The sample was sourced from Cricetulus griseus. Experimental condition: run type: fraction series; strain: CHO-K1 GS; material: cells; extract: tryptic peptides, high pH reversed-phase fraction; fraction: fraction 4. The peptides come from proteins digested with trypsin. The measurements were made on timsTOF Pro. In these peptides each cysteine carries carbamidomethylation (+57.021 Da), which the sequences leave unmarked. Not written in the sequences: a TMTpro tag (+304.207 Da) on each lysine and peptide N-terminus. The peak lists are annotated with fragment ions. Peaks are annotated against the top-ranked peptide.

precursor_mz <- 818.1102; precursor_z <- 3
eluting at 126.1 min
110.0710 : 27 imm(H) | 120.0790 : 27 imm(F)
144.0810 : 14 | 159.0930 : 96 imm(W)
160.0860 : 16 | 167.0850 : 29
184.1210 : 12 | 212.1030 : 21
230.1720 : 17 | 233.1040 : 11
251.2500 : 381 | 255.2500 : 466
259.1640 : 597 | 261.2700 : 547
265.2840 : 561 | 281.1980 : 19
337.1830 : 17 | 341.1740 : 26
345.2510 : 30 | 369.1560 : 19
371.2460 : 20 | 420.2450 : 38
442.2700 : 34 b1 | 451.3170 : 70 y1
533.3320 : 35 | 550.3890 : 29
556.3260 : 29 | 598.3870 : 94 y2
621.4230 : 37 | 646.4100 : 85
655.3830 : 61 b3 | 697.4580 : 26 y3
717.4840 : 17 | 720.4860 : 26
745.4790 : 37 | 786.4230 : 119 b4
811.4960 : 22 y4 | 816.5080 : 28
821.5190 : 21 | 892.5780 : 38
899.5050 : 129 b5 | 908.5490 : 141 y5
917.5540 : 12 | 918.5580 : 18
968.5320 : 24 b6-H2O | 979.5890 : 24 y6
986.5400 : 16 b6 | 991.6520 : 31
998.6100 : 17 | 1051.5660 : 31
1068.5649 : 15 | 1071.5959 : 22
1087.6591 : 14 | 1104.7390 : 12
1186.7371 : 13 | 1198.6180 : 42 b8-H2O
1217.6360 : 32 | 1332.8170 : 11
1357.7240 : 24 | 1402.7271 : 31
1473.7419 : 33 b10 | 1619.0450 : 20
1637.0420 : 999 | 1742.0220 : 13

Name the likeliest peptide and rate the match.
HNVMISTEWAAPNVFK
Conf.: 0.99
Lower-ranked matches: none
Likely interfering peptide: DLIVATVAVK, charge 2, m/z 819.03; its peaks: 550.3890 = y2, 621.4230 = y3, 646.4100 = b3, 745.4790 = b4, 816.5080 = b5, 892.5780 = y6, 917.5540 = b6, 1087.6591 = b8, 1186.7371 = b9